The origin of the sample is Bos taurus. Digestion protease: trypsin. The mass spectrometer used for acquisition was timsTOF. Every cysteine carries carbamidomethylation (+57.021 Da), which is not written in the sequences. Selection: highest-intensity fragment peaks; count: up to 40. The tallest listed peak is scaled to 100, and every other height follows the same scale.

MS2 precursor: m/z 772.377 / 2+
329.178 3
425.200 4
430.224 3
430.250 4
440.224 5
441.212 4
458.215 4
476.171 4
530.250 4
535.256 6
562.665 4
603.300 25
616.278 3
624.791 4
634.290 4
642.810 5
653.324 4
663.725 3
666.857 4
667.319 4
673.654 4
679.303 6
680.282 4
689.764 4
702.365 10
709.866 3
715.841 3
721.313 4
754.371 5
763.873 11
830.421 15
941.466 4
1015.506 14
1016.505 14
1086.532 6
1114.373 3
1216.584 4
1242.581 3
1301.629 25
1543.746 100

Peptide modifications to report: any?
No, nothing to report.

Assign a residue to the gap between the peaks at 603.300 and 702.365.
The interval measures 99.065 and matches valine (V), residue mass 99.068.

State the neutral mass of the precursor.
The expression (m/z − 1.00728) × 2 evaluates to 1542.739 Da.

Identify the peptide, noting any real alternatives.
LESQAGQQVYHGAR
Match confidence: 0.99
Competing matches: none

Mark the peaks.
1543.746 = precursor, 603.300 = y5, 1301.629 = y12, 830.421 = y7, 1016.505 = y9 M+1, 1015.506 = y9, 763.873 = precursor-NH3(2+), 702.365 = y6, 1086.532 = y10, 535.256 = y10-NH3(2+), 642.810 = y12-NH3(2+), 458.215 = b4, 941.466 = b9, 430.224 = a4, 715.841 = y13(2+)

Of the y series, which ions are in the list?
y5, y6, y7, y9, y10, y12 and y13.

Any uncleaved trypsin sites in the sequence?
Zero.